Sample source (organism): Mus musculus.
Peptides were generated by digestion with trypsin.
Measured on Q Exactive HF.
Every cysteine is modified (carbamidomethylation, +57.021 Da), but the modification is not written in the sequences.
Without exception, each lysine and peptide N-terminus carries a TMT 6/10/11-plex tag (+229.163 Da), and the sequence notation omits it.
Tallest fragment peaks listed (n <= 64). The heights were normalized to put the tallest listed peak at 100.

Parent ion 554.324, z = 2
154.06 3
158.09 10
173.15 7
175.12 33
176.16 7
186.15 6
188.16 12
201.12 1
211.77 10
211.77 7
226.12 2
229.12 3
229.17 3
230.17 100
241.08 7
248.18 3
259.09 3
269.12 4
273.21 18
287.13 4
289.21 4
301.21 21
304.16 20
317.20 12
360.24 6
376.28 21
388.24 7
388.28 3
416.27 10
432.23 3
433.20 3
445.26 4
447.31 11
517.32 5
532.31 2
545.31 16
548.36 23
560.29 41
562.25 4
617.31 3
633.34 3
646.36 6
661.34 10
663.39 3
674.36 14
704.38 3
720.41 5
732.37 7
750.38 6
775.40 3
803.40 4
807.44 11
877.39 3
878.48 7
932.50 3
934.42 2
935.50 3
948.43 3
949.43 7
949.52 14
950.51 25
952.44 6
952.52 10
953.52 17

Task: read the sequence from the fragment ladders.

A precursor at m/z 554.324 with charge 2+ means a neutral mass of 1106.633 Da.

y ladder from the C-terminus, baseline water + proton = 19.018:
y1 376.28: +357.26 = K(+229.16)
y2 447.31: +71.03 = A
y3 548.36: +101.05 = T
y4 663.39: +115.03 = D
y5 720.41: +57.02 = G
y6 807.44: +87.03 = S
MH+ exceeds the last y ion by 300.20, corresponding to A with the terminal +229.16

b-ion ladder, read starting at the N-terminus, from a single proton (1.007):
b1 301.21: +300.20 = A with the terminal +229.16
b2 388.24: +87.03 = S
b3 445.26: +57.02 = G
b4 560.29: +115.03 = D
b5 661.34: +101.05 = T
b6 732.37: +71.03 = A
From: last b ion; to: whole peptide (MH+ - H2O); difference: 357.26 = K(+229.16)

Spectrum assigned to ASGDTAK (calc. 1106.634 Da).

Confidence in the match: 0.99
Peak annotations:
230.17  whole tag
560.29  b4
548.36  y3
376.28  y1
301.21  b1
273.21  a1
545.31  prec-H2O++
447.31  y2
807.44  y6
661.34  b5
388.24  b2
732.37  b6
646.36  y4-NH3
360.24  a2
720.41  y5
445.26  b3
704.38  a6
633.34  a5
663.39  y4